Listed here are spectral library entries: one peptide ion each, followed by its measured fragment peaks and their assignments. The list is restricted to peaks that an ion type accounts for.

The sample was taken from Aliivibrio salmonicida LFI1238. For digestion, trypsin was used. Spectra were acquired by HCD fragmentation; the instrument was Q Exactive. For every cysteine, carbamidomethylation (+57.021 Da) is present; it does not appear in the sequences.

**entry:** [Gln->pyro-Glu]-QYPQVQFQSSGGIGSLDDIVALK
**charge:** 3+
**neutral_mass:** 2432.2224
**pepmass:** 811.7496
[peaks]
228.134 [0.16] "int GGI"
247.108 [0.13] "a2"
260.196 [0.15] "y2"
325.187 [0.42] "int PQV"
331.234 [0.36] "y3"
344.145 [0.25] "int LDD"
372.155 [0.16] "b3"
389.182 [0.12] "int YPQ"
430.301 [0.24] "y4"
453.245 [0.53] "int PQVQ"
500.214 [0.35] "b4"
543.386 [0.16] "y5"
571.287 [0.18] "a5"
599.283 [0.40] "b5"
658.412 [0.18] "y6"
727.337 [0.11] "b6"
773.439 [0.27] "y7"
874.407 [0.11] "b7"
886.524 [0.24] "y8"
973.559 [0.23] "y9"
1012.566 [0.10] "y10-H2O"
1030.578 [1.00] "y10"
1200.679 [0.10] "y12"
END
Posterior probability: 0.99

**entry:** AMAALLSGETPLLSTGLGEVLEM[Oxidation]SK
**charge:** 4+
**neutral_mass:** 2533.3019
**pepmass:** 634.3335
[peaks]
175.090 [0.52] "a2"
183.113 [0.09] "int LS-H2O"
183.149 [0.39] "int PL-CO"
185.128 [0.10] "int AL"
185.165 [0.13] "int VL-CO"
187.071 [0.41] "int GE"
199.180 [0.14] "int LL-CO"
201.123 [0.15] "int LS"
203.085 [0.51] "b2"
211.144 [0.56] "int PL"
213.160 [0.08] "int VL"
227.175 [0.12] "int LL"
234.145 [0.20] "y2"
243.134 [0.09] "int LE"
256.165 [0.32] "int AAL"
274.103 [0.10] "int SGE"
274.122 [0.60] "b3"
286.139 [0.15] "int GEV"
300.155 [0.09] "int LGE"
312.157 [0.13] "y5(2+)"
317.164 [0.08] "a4"
317.182 [0.20] "y3-CH4SO"
324.228 [0.22] "int PLL"
345.159 [0.38] "b4"
369.249 [0.09] "int AALL"
375.151 [0.08] "int SGET"
381.180 [0.41] "y3"
387.207 [0.12] "int MAAL"
411.260 [0.08] "int PLLS"
430.249 [0.17] "a5"
446.224 [0.23] "y4-CH4SO"
458.244 [0.34] "b5"
492.212 [0.22] "y4-H2O"
510.222 [0.73] "y4"
559.309 [0.45] "y5-CH4SO"
569.330 [0.09] "int PLLSTG"
571.327 [0.19] "b6"
623.306 [1.00] "y5"
658.377 [0.28] "y6-CH4SO"
722.374 [0.47] "y6"
787.419 [0.10] "y7-CH4SO"
844.437 [0.32] "y8-CH4SO"
851.414 [0.13] "y7"
908.439 [0.52] "y8"
927.458 [0.08] "b10-H2O"
945.469 [0.11] "b10"
1014.549 [0.09] "y10-CH4SO"
1021.523 [0.08] "y9"
1078.543 [0.14] "y10"
1179.594 [0.08] "y11"
1202.625 [0.08] "y12-CH4SO"
1266.622 [0.12] "y12"
END
Posterior probability: 0.99

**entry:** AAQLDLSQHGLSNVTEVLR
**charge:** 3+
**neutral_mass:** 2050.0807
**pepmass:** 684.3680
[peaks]
143.081 [0.45] "b2"
175.119 [0.31] "y1"
195.087 [0.10] "int HG"
200.103 [0.26] "int AQ"
201.123 [0.17] "int LS"
216.098 [0.07] "int SQ"
229.118 [0.14] "int LD"
271.140 [0.69] "b3"
271.176 [0.07] "y2-NH3"
288.203 [0.12] "y2"
353.156 [0.07] "int SQH"
357.176 [0.10] "int QLD"
384.224 [0.07] "b4"
387.271 [0.26] "y3"
516.314 [0.25] "y4"
612.838 [0.55] "y11(2+)"
617.361 [0.76] "y5"
667.862 [0.10] "y12-H2O(2+)"
668.359 [0.11] "y12-NH3(2+)"
711.873 [0.08] "y13-NH3(2+)"
716.428 [0.20] "y6"
720.383 [0.24] "y13(2+)"
776.924 [0.30] "y14(2+)"
825.927 [0.13] "y15-NH3(2+)"
830.471 [0.25] "y7"
834.438 [0.46] "y15(2+)"
882.471 [0.11] "y16-NH3(2+)"
890.980 [0.41] "y16(2+)"
917.504 [0.62] "y8"
946.003 [0.07] "y17-H2O(2+)"
946.498 [0.29] "y17-NH3(2+)"
1030.588 [0.22] "y9"
1087.609 [1.00] "y10"
1224.669 [0.43] "y11"
END
Posterior probability: 0.99

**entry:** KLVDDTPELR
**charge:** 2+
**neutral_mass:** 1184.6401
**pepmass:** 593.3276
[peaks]
84.045 [0.07] "Imm-E-H2O"
84.081 [1.00] "Imm-K-NH3"
86.097 [0.17] "Imm-L/I"
101.108 [0.15] "a1"
102.055 [0.06] "Imm-E"
158.093 [0.02] "y1-NH3"
175.119 [0.15] "y1"
214.192 [0.03] "a2"
224.176 [0.08] "b2-H2O"
225.160 [0.07] "b2-NH3"
242.186 [0.10] "b2"
271.177 [0.02] "y2-NH3"
288.203 [0.23] "y2"
313.260 [0.03] "a3"
323.244 [0.07] "b3-H2O"
341.254 [0.05] "b3"
456.282 [0.04] "b4"
497.271 [0.03] "y4-NH3"
514.298 [0.08] "y4"
571.314 [0.05] "b5"
584.320 [0.02] "precursor-H2O(2+)"
584.818 [0.04] "precursor-NH3(2+)"
615.346 [0.21] "y5"
730.373 [0.10] "y6"
845.400 [0.19] "y7"
898.453 [0.02] "b8"
944.468 [0.24] "y8"
1057.553 [0.10] "y9"
END
Posterior probability: 0.99

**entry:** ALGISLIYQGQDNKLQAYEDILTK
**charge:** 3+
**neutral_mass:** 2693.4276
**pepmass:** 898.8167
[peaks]
185.128 [0.54] "b2"
199.180 [0.07] "int LI-CO"
201.123 [0.25] "int IS"
227.175 [0.09] "int LI"
230.150 [0.10] "y2-H2O"
240.134 [0.15] "int GIS-H2O"
242.150 [1.00] "b3"
248.160 [0.43] "y2"
258.145 [0.23] "int GIS"
277.155 [0.06] "int IY"
292.129 [0.20] "int YQ"
296.197 [0.12] "int ISL-H2O"
314.207 [0.22] "int ISL"
327.239 [0.43] "a4"
343.234 [0.07] "y3-H2O"
355.234 [0.14] "b4"
361.244 [0.41] "y3"
371.229 [0.17] "int LGIS"
405.213 [0.09] "int IYQ"
408.139 [0.10] "int YED"
414.271 [0.08] "a5"
424.255 [0.42] "b5-H2O"
442.266 [0.22] "b5"
456.318 [0.07] "y4-H2O"
474.329 [0.29] "y4"
479.177 [0.09] "int AYED"
527.356 [0.09] "a6"
537.340 [0.16] "b6-H2O"
555.351 [0.19] "b6"
589.356 [0.17] "y5"
718.398 [0.19] "y6"
868.447 [0.18] "y15(2+)"
881.462 [0.20] "y7"
923.965 [0.14] "y16-NH3(2+)"
932.478 [0.08] "y16(2+)"
952.498 [0.27] "y8"
1005.499 [0.08] "y17-NH3(2+)"
1014.008 [0.38] "y17(2+)"
1062.547 [0.10] "y9-H2O"
1063.537 [0.11] "y9-NH3"
1070.550 [0.21] "y18(2+)"
1080.557 [0.21] "y9"
1127.094 [0.09] "y19(2+)"
1162.098 [0.06] "y20-NH3(2+)"
1170.608 [0.30] "y20(2+)"
1193.643 [0.21] "y10"
1255.660 [0.08] "y22(2+)"
1256.160 [0.13] "y22(2+) isotope"
1435.780 [0.10] "y12"
1550.810 [0.07] "y13"
1735.884 [0.14] "y15"
END
Posterior probability: 0.99